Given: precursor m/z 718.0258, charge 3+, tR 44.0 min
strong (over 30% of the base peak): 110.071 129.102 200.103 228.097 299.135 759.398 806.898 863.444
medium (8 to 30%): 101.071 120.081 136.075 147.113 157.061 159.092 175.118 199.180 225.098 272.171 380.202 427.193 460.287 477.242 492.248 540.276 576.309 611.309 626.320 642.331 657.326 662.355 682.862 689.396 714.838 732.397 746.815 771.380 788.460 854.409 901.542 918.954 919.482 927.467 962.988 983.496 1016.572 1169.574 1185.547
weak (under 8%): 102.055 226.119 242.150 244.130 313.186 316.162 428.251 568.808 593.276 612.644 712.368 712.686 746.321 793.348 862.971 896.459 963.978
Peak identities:
* 175.118 = y1
* 460.287 = y4
* 759.398 = y7
* 380.202 = y7^2
* 896.459 = y8
* 983.496 = y9
* 492.248 = y9^2
* 1185.547 = y11
* 593.276 = y11^2
* 657.326 = y12^2
* 714.838 = y13^2
* 771.380 = y14^2
* 806.898 = y15^2
* 863.444 = y16^2
* 927.467 = y17^2
* 962.988 = y18^2
* 642.331 = y18^3
* 157.061 = b2
* 228.097 = b3
* 299.135 = b4
* 427.193 = b5
* 540.276 = b6
* 611.309 = b7
* 1169.574 = b12
* 918.954 = y17-NH3^2
* 200.103 = a3
* 225.098 = int. SH
* 242.150 = int. QL
* 244.130 = int. DK
* 313.186 = int. AQL
* 428.251 = int. ALDK
* 101.071 = imm. Q
* 110.071 = imm. H
Leading candidate: [Acetyl]-GGAAQLALDKSDSHPSDALTR (0.99)
Molecular formula: C89H146N28O34
Calculated monoisotopic mass: 2151.0556 Da
Precursor mass error: -0.0 ppm
Explained intensity: 65%
Bonds covered: 14 of 20
Source protein: Very long-chain specific acyl-CoA dehydrogenase, mitochondrial (ACADVL, P49748)
Location: 42-62
Taxon: Homo sapiens
Neutral mass: 2151.056 Da
Residues whose order the peaks leave open: G1-G2, S11-D12, P15-D17, A18-T20

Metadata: Origin (species): Homo sapiens. These are HCD spectra.